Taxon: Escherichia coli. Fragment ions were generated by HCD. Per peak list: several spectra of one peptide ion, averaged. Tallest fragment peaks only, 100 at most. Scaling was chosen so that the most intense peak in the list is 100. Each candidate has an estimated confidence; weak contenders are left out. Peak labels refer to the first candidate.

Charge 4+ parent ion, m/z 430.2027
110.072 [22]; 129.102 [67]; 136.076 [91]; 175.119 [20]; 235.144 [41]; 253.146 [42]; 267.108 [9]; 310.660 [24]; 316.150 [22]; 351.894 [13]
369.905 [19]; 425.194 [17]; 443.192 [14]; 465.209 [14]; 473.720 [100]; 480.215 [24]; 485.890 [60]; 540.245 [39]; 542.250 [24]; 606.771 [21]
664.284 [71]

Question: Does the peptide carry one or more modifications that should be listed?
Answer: Nope.

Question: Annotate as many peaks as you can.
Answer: 473.720: y8++ | 136.076: imm. Y | 664.284: y11++ | 485.890: y12+++ | 253.146: y4++ | 235.144: a2+ | 540.245: y13+++ | 310.660: y5++ | 542.250: y9++ | 316.150: y8+++ | 110.072: imm. H | 606.771: y10++ | 175.119: y1+ | 425.194: y7++ | 465.209: y8-NH3++ | 443.192: y11+++ | 267.108: EH internal

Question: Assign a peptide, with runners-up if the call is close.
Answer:
1. VYKDEHPNDDSSRR: 99%